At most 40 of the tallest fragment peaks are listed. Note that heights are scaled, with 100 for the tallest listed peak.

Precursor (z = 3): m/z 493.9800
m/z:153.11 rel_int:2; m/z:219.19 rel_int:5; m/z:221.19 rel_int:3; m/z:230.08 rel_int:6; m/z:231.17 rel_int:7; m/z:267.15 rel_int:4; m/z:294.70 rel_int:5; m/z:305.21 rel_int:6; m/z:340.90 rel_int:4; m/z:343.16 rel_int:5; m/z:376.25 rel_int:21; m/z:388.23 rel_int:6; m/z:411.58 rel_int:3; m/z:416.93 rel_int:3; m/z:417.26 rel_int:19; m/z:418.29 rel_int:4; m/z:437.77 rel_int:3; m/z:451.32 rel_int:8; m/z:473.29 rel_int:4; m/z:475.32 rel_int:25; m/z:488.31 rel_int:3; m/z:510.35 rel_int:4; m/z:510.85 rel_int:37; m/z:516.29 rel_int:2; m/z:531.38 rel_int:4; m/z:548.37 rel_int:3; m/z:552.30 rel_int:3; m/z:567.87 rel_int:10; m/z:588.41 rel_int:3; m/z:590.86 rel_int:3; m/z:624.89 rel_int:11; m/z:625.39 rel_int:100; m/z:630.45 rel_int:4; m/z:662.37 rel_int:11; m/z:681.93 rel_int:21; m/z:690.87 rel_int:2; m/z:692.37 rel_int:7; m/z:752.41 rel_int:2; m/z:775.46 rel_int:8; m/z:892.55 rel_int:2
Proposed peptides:
1. [+304.2054]-AVLK[+304.2054]NDLV | 99%
Modified residues: an iTRAQ 8-plex tag on the N-terminus and an iTRAQ 8-plex tag on K4
Share of listed intensity explained: 70%
Backbone bonds with an ion: 7 of 7
Protein match: Enoyl reductase (ER) domain-containing protein (PHATRDRAFT_30246, B7GA85)
Protein positions: 351-358
Protein's organism: Phaeodactylum tricornutum
Residues whose order the peaks leave open: none
Fragment ions: 231.17 y2, 892.55 y5, 376.25 b1, 475.32 b2, 588.41 b3, 510.85 b4 2+, 567.87 b5 2+, 625.39 b6 2+, 681.93 b7 2+, 437.77 y5-H2O 2+, 488.31 parent-NH3 3+, 230.08 int. ND, 343.16 int. NDL, 662.37 int. K[+304.2054]ND, 775.46 int. LK[+304.2054]ND, 305.21 whole tag

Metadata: Organism(s): Phaeodactylum tricornutum. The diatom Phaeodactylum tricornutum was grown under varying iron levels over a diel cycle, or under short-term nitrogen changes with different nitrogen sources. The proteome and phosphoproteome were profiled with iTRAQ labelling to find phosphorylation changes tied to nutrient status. Experimental condition: material: cells. Digestion was done with trypsin. What were the spectra measured on? LTQ Orbitrap Velos.